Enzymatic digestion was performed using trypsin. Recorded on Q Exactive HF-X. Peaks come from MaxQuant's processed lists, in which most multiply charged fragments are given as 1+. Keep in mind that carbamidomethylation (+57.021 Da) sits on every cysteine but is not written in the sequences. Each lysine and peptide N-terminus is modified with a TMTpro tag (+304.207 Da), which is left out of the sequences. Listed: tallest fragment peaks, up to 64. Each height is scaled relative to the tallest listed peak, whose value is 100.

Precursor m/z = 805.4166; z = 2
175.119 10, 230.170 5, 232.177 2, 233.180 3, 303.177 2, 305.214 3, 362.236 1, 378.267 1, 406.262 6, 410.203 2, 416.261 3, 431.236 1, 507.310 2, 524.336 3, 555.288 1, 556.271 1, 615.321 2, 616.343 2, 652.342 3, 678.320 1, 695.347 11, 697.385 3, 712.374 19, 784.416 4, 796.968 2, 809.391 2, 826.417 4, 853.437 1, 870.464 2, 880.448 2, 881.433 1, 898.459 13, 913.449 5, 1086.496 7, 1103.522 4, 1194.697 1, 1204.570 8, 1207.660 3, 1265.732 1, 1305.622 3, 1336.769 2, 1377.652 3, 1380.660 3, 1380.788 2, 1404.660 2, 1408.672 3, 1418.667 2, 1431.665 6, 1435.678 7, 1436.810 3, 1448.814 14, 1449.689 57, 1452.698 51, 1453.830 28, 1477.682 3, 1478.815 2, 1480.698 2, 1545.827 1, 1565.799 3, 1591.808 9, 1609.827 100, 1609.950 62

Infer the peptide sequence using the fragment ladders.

Since the precursor at m/z 805.4166 has charge 2+, its neutral mass is 1608.819 Da.

y series, read from the C-terminus, beginning at water plus a proton (19.018):
y1 175.119: +156.101 = R
y? 303.177: +128.058 = a gap that could be Q, or A + G
y? 431.236: +128.059 = Q
y? 615.321: +184.085 = a gap that could be P + S
y? 712.374: +97.053 = P
y? 826.417: +114.043 = N
y? 913.449: +87.032 = S
y? 1103.522: +190.073 = W(+3.99)
y? 1204.570: +101.048 = T
The last y ion falls 405.26 short of MH+, which corresponds to T with the terminal +304.21

b ions: N-terminus first, starting mass one proton (1.007):
b1 406.262: +405.255 = T with the terminal +304.21
b2 507.310: +101.048 = T
b3 697.385: +190.075 = W(+3.99)
b4 784.416: +87.031 = S
b5 898.459: +114.043 = N

Together the steps give TTW(+3.99)SNP(184.085 Da)Q(128.058 Da)R, with each open stretch written as its mass.

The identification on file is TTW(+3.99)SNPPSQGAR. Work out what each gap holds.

184.085: PS, 184.085 by calculation
128.058: GA, 128.059 by calculation
Peptide mass: 1608.818 Da (calculated).

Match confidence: 0.90
Ions assigned:
y1 175.119
y3 303.177
intact tag 305.214
a1 378.267
b1 406.262
int PPSQ 410.203
y4 431.236
b2 507.310
y6 615.321
y7-NH3 695.347
b3 697.385
y7 712.374
b4 784.416
y8-NH3 809.391
y8 826.417
a5 870.464
b5-H2O 880.448
b5-NH3 881.433
b5 898.459
y9 913.449
y10-NH3 1086.496
y10 1103.522
y11 1204.570
parent 1609.827